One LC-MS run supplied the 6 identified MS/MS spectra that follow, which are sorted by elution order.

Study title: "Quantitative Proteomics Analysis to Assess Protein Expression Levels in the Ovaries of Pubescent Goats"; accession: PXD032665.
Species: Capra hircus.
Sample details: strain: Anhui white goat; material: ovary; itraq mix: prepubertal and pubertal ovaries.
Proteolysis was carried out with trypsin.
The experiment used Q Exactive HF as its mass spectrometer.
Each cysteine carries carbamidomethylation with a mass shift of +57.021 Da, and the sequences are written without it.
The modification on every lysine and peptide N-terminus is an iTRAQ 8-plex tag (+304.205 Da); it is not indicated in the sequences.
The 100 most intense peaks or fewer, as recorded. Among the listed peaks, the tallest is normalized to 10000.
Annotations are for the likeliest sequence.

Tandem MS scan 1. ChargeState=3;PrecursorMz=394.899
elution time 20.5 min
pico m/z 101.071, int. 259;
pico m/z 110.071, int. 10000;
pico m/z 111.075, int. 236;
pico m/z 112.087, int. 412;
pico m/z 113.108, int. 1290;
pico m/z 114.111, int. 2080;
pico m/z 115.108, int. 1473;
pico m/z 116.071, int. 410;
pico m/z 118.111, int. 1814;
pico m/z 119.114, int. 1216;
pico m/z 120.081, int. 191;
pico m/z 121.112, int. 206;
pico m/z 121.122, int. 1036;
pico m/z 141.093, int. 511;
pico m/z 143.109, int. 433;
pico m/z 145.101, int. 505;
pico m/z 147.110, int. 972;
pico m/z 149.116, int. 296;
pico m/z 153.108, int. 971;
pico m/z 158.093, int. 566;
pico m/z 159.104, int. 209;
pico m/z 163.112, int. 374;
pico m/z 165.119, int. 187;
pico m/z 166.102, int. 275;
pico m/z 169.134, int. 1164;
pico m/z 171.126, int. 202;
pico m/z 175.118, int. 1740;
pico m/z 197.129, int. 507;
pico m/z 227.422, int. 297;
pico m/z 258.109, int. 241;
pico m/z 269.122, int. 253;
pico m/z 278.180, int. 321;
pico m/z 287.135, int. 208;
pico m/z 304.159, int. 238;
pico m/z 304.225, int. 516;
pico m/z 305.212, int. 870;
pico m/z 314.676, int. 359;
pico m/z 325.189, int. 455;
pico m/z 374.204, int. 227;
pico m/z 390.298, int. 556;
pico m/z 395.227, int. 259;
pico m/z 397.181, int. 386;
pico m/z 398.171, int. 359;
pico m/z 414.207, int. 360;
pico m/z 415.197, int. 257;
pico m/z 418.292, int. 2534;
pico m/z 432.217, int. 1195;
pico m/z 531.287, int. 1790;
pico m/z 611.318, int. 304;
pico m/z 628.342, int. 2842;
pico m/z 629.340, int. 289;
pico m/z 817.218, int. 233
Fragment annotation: imm Q = 101.071 | imm H = 110.071 | imm H 13C = 111.075 | imm R-NH3 = 112.087 | reporter ion = 113.108 | reporter ion = 114.111 | reporter ion = 115.108 | reporter ion = 118.111 | reporter ion = 119.114 | reporter ion = 121.112 | reporter ion = 121.122 | y1-NH3+ = 158.093 | int. PV-CO = 169.134 | y1+ = 175.118 | int. PV = 197.129 | int. QE = 258.109 | b2++ = 278.180 | y2-NH3+ = 287.135 | y2+ = 304.159 | cleaved tag = 305.212 | y5++ = 314.676 | y6-H2O++ = 374.204 | a1+ = 390.298 | y3-H2O+ = 414.207 | y3-NH3+ = 415.197 | b1+ = 418.292 | y3+ = 432.217 | y4+ = 531.287 | y5-NH3+ = 611.318 | y5+ = 628.342
Sequence: IHPVQER 90%; alternatively LHPVQER 10%
Share of listed intensity explained: 81%

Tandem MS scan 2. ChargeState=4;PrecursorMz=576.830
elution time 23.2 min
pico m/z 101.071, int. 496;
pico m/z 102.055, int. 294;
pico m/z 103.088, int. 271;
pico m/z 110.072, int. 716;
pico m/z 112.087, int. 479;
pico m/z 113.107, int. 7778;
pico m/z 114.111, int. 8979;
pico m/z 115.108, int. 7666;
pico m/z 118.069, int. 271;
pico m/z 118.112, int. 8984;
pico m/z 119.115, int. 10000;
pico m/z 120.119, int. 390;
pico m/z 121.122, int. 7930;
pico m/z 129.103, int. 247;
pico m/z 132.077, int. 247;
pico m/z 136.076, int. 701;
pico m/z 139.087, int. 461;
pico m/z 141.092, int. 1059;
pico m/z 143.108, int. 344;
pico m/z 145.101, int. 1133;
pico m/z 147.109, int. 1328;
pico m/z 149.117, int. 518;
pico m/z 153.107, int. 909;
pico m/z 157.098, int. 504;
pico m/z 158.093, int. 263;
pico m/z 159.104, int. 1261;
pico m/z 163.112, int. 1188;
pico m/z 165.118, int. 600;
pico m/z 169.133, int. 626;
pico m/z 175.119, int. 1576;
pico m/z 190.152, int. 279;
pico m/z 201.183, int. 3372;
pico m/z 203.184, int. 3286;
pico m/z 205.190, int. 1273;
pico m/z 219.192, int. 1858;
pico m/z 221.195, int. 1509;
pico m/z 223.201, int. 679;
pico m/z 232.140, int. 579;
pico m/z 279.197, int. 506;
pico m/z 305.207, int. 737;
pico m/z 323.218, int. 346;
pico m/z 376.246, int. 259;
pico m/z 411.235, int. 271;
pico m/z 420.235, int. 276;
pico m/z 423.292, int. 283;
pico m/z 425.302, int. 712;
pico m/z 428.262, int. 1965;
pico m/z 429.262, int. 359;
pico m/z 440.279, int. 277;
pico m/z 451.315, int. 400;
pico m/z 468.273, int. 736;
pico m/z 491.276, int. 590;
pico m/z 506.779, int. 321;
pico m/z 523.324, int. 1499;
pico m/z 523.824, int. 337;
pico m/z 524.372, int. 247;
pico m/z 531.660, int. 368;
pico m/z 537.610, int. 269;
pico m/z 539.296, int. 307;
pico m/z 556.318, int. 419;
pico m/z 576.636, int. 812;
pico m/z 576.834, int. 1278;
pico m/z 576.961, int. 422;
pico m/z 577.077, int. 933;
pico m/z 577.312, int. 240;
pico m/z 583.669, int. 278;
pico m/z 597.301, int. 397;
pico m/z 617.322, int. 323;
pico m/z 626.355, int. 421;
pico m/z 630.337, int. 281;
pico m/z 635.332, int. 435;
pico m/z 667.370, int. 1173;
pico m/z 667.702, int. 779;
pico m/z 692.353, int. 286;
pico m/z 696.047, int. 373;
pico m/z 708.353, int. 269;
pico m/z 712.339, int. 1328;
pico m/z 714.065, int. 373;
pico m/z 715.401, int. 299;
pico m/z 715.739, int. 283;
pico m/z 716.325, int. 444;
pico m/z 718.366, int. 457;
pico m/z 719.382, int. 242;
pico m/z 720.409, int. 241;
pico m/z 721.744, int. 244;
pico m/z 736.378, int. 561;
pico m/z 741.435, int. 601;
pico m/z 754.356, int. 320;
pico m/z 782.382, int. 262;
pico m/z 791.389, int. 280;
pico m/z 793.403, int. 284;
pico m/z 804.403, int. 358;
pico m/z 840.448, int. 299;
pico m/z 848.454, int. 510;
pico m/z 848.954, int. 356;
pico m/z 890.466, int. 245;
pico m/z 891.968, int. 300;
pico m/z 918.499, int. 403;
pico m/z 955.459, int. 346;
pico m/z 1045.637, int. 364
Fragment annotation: imm Q = 101.071 | imm E = 102.055 | imm R-NH3 = 112.087 | reporter ion = 113.107 | reporter ion = 114.111 | reporter ion = 115.108 | reporter ion = 118.112 | reporter ion = 119.115 | reporter ion = 120.119 | reporter ion = 121.122 | imm Y = 136.076 | y1-NH3+ = 158.093 | y1+ = 175.119 | y2+ = 232.140 | y4-NH3+ = 411.235 | y4+ = 428.262 | y4+ 13C = 429.262 | a1+ = 440.279 | b1+ = 468.273 | y7++ = 523.324 | y7++ 13C = 523.824 | y9+++ = 531.660 | y5-NH3+ = 539.296 | y5+ = 556.318 | precursor++++ = 576.834 | b7+++ = 583.669 | b8+++ = 626.355 | b5++ = 630.337 | b3+ = 712.339 | y7+ = 1045.637
Sequence: YEDKDGKQPVGR 99%
Share of listed intensity explained: 61%

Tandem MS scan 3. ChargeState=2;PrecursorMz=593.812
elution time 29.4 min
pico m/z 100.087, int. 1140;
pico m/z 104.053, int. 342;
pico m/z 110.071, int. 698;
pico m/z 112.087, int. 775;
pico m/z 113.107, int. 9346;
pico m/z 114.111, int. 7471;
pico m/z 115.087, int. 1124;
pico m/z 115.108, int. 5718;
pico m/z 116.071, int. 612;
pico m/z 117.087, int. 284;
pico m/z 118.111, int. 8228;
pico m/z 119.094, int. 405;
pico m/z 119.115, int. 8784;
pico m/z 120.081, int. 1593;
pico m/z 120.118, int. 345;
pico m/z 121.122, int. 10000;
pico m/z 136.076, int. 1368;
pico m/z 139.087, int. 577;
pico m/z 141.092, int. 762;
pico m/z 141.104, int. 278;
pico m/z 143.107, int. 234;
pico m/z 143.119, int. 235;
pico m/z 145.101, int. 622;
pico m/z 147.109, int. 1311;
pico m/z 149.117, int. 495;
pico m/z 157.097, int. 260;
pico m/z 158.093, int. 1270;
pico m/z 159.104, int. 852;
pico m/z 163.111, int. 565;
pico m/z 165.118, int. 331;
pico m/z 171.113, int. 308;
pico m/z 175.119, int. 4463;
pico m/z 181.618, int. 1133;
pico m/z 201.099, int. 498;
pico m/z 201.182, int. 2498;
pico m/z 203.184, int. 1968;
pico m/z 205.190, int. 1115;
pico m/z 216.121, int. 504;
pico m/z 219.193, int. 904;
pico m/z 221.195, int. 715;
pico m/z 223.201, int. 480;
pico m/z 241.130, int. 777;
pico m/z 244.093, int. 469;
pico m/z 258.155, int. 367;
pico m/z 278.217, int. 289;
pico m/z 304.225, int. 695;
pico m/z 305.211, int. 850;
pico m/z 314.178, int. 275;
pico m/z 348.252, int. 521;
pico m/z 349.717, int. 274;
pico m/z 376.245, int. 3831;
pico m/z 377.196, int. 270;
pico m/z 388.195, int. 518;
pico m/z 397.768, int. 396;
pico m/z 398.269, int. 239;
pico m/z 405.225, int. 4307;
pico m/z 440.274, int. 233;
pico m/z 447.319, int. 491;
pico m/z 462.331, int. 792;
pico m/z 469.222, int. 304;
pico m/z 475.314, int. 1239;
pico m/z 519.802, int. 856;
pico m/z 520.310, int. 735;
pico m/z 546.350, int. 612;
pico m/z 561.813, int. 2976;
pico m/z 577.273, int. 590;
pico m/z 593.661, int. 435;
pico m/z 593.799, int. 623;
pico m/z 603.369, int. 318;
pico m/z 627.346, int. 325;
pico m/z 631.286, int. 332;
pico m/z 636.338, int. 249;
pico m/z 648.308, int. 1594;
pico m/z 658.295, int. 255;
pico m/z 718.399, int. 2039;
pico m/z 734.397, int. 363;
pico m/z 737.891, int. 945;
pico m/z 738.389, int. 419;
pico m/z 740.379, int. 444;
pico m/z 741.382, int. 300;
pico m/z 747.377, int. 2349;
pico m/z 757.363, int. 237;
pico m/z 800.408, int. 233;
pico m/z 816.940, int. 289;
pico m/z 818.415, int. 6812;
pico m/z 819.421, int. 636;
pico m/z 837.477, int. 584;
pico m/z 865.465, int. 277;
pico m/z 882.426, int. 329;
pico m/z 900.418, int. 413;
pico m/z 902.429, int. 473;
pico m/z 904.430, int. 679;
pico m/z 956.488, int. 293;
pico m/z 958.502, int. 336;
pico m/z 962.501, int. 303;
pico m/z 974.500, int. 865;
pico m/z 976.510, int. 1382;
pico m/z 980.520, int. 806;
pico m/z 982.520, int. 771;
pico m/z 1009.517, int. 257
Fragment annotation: imm M = 104.053 | imm R-NH3 = 112.087 | reporter ion = 113.107 | reporter ion = 114.111 | reporter ion = 115.108 | reporter ion = 118.111 | reporter ion = 119.115 | reporter ion = 120.118 | reporter ion = 121.122 | y1-NH3+ = 158.093 | y1+ = 175.119 | int. AGD = 244.093 | y2-CH4SO+ = 258.155 | cleaved tag = 305.211 | a1+ = 348.252 | b1+ = 376.245 | y3-CH4SO+ = 405.225 | a2+ = 447.319 | y3+ = 469.222 | b2+ = 475.314 | b3+ = 546.350 | precursor-CH4SO++ = 561.813 | b4+ = 603.369 | y6-CH4SO+ = 648.308 | b5+ = 718.399 | y7-CH4SO+ = 747.377 | b6+ = 865.465
Sequence: AVAGDFM(ox)R 99%
Share of listed intensity explained: 61%

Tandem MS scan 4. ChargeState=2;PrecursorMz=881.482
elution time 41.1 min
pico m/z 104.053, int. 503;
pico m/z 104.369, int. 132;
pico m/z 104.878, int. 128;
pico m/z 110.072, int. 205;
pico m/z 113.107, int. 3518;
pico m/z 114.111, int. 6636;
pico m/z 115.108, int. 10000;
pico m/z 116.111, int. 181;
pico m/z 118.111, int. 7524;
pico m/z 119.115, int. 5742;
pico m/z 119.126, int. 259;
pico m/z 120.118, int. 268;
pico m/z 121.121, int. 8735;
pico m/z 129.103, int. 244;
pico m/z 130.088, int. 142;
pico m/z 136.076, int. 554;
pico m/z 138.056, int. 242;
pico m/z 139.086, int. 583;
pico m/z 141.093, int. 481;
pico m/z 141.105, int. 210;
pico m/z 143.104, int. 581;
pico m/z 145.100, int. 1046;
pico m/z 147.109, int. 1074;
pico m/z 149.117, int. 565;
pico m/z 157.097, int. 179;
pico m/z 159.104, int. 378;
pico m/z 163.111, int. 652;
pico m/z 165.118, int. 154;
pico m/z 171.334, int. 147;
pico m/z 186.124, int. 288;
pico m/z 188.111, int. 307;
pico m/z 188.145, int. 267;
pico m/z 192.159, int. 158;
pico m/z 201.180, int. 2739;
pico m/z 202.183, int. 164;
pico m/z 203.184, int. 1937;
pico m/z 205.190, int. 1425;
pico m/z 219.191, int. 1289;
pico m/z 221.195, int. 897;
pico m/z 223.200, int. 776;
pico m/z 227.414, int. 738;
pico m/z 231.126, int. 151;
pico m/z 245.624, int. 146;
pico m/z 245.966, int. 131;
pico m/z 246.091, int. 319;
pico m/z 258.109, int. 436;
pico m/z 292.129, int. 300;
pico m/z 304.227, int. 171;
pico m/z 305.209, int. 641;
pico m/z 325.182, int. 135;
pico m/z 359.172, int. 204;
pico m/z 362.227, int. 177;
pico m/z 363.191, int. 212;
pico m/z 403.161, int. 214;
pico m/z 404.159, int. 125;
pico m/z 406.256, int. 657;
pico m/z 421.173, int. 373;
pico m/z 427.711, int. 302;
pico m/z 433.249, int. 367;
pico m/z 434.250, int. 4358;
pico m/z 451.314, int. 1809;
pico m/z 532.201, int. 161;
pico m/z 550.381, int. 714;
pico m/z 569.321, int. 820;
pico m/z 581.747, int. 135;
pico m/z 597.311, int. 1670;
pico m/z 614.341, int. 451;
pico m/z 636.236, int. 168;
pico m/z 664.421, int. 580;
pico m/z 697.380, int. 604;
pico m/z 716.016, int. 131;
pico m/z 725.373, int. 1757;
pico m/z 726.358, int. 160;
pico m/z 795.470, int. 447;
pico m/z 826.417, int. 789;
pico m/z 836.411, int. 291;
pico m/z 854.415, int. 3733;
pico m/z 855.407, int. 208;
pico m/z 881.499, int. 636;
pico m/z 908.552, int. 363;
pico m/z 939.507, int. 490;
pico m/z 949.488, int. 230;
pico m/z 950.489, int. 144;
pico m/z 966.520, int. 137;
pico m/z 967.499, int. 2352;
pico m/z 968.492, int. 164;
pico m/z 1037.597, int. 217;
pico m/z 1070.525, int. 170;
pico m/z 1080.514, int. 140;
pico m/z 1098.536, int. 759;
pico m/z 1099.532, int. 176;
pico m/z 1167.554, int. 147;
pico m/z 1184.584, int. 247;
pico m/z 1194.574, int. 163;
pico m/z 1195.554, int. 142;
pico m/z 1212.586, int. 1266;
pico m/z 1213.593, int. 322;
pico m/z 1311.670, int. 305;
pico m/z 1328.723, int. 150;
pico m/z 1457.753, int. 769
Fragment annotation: imm M = 104.053 | reporter ion = 113.107 | reporter ion = 114.111 | reporter ion = 115.108 | reporter ion = 116.111 | reporter ion = 118.111 | reporter ion = 119.115 | reporter ion = 120.118 | reporter ion = 121.121 | imm Y = 136.076 | int. MN = 246.091 | int. QE = 258.109 | int. YQ = 292.129 | cleaved tag = 305.209 | int. LMN = 359.172 | a1+ = 406.256 | b1+ = 434.250 | y1+ = 451.314 | y2+ = 550.381 | a2+ = 569.321 | b2+ = 597.311 | y3+ = 664.421 | a3+ = 697.380 | b3+ = 725.373 | y4+ = 795.470 | a4+ = 826.417 | b4-H2O+ = 836.411 | b4+ = 854.415 | y5+ = 908.552 | a5+ = 939.507 | b5-H2O+ = 949.488 | b5-H2O+ 13C = 950.489 | b5+ = 967.499 | y6+ = 1037.597 | b6-H2O+ = 1080.514 | b6+ = 1098.536 | b6+ 13C = 1099.532 | a7+ = 1184.584 | b7-H2O+ = 1194.574 | b7-NH3+ = 1195.554 | b7+ = 1212.586 | b7+ 13C = 1213.593 | b8+ = 1311.670 | y8+ = 1328.723
Sequence: EYQELMNVK 99%
Share of listed intensity explained: 75%

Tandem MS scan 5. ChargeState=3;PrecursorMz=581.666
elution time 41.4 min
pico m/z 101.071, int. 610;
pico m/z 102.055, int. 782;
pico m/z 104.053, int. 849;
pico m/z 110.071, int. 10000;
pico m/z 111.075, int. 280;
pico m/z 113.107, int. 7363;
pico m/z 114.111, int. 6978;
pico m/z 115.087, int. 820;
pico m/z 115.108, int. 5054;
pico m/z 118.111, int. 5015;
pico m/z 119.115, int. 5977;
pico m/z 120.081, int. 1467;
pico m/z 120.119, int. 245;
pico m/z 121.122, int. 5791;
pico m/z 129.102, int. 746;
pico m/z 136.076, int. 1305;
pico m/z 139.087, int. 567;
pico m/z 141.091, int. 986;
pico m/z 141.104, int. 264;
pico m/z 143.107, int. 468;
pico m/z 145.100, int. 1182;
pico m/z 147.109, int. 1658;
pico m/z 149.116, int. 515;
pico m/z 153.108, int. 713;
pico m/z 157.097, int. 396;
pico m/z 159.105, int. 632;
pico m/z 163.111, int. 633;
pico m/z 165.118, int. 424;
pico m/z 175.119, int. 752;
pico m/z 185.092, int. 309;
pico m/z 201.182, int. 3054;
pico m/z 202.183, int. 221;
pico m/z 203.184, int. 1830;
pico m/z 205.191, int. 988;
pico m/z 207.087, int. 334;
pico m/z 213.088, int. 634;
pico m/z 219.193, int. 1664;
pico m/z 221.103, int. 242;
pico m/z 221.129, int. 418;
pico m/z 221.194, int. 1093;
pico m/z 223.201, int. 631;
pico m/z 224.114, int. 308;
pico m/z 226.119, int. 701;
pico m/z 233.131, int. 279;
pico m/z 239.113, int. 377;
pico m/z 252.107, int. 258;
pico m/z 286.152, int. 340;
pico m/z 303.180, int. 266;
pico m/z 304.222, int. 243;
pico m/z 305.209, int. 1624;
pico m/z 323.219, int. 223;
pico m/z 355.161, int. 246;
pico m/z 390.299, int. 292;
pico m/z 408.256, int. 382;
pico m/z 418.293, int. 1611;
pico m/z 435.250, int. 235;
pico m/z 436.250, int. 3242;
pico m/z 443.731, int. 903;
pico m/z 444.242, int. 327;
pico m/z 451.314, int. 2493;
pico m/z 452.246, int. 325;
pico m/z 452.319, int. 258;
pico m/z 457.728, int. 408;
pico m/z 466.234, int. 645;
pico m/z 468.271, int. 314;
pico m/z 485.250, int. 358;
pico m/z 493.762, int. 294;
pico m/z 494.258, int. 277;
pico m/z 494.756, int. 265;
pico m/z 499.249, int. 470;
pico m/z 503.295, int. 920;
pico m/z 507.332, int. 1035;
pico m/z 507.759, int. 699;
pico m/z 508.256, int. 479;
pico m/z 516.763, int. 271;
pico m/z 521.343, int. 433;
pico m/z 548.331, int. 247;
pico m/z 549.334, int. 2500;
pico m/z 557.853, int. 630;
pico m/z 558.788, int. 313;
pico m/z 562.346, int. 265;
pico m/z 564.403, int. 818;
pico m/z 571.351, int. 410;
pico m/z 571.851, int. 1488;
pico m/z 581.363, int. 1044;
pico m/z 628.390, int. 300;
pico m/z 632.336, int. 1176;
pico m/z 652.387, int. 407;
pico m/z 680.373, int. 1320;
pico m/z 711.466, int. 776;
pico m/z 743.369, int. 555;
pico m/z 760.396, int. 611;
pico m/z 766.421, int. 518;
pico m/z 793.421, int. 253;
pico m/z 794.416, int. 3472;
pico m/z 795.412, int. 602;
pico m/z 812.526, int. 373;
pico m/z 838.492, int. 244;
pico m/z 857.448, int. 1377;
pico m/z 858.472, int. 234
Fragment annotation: imm M = 104.053 | imm H = 110.071 | imm H 13C = 111.075 | reporter ion = 113.107 | reporter ion = 114.111 | reporter ion = 115.108 | reporter ion = 118.111 | reporter ion = 119.115 | reporter ion = 120.119 | reporter ion = 121.122 | cleaved tag = 305.209 | a1+ = 408.256 | b1+ = 436.250 | y1+ = 451.314 | y1+ 13C = 452.319 | b5-NH3++ = 457.728 | b6-H2O++ = 507.759 | b6-H2O++ 13C = 508.256 | b6++ = 516.763 | a2+ = 521.343 | b2+ = 549.334 | y2+ = 564.403 | a3+ = 652.387 | b3+ = 680.373 | y3+ = 711.466 | a4+ = 766.421 | b4+ = 794.416
Sequence: MLMNHTFIK 99%
Share of listed intensity explained: 59%

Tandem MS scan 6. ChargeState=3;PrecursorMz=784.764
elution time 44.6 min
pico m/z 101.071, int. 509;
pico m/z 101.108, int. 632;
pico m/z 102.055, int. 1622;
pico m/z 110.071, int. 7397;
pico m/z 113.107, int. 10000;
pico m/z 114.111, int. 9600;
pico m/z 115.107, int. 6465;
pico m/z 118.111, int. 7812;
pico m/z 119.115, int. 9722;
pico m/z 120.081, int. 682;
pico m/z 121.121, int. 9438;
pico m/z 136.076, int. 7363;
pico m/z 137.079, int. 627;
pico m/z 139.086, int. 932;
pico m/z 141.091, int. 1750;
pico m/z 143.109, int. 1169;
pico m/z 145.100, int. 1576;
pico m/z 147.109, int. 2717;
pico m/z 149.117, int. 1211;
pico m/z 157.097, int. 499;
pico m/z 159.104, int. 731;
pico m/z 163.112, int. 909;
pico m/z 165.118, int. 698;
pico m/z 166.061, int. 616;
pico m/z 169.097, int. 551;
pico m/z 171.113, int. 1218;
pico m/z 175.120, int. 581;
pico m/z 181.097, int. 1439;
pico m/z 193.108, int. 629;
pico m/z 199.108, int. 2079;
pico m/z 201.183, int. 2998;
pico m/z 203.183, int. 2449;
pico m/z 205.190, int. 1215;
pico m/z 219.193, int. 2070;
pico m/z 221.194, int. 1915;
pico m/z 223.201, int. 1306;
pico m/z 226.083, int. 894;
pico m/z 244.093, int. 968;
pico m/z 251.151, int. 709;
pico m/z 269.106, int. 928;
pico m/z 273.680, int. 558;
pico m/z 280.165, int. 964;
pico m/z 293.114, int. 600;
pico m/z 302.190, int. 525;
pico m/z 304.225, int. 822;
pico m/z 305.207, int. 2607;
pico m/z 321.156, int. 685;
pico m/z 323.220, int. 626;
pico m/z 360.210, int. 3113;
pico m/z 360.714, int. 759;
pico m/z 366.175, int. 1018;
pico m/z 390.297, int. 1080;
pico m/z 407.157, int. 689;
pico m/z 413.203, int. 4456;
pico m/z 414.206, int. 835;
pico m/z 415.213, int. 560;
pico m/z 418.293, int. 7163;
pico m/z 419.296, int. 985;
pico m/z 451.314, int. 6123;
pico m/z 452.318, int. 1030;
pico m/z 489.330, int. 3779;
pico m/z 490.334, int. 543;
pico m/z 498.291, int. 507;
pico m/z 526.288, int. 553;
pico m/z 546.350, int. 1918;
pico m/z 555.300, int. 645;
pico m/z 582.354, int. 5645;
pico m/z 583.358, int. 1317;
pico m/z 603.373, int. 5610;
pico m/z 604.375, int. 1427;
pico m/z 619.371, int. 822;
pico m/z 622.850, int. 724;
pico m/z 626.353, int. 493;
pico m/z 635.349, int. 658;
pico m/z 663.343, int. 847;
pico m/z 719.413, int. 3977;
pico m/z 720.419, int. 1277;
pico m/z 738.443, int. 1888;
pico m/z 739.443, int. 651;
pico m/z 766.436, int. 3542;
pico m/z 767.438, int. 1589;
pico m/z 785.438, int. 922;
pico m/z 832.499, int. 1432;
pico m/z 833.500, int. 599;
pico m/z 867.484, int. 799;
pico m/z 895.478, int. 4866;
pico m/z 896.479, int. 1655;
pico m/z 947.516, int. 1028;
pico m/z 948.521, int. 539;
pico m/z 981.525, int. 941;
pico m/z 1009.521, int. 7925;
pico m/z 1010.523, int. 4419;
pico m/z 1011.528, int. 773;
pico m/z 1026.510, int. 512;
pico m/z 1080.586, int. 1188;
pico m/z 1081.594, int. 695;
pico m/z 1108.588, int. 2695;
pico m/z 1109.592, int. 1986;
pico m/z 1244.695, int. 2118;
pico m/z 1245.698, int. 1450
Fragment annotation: imm E = 102.055 | imm H = 110.071 | reporter ion = 113.107 | reporter ion = 114.111 | reporter ion = 115.107 | reporter ion = 118.111 | reporter ion = 119.115 | reporter ion = 121.121 | imm Y = 136.076 | imm Y 13C = 137.079 | int. PT-CO = 171.113 | int. PT-H2O = 181.097 | int. PT = 199.108 | int. EN-H2O = 226.083 | int. EN = 244.093 | int. IH = 251.151 | int. HM = 269.106 | int. YE = 293.114 | y3++ = 360.210 | y3++ 13C = 360.714 | int. DIH = 366.175 | a1+ = 390.297 | int. YEN = 407.157 | int. PTVD = 413.203 | int. PTVD 13C = 414.206 | b1+ = 418.293 | b1+ 13C = 419.296 | y1+ = 451.314 | y1+ 13C = 452.318 | b2+ = 489.330 | b2+ 13C = 490.334 | int. PTVDI = 526.288 | b3+ = 546.350 | y2+ = 582.354 | y2+ 13C = 583.358 | b4+ = 603.373 | b4+ 13C = 604.375 | y8++ = 622.850 | int. PTVDIH = 663.343 | y3+ = 719.413 | y3+ 13C = 720.419 | a5+ = 738.443 | a5+ 13C = 739.443 | b5+ = 766.436 | b5+ 13C = 767.438 | y4+ = 832.499 | y4+ 13C = 833.500 | a6+ = 867.484 | b6+ = 895.478 | b6+ 13C = 896.479 | y5+ = 947.516 | y5+ 13C = 948.521 | a7+ = 981.525 | b7+ = 1009.521 | b7+ 13C = 1010.523 | b7+ 13C2 = 1011.528 | b8+ = 1108.588 | b8+ 13C = 1109.592 | y8+ = 1244.695 | y8+ 13C = 1245.698
Sequence: LAGGYENVPTVDIHMK 99%
Share of listed intensity explained: 81%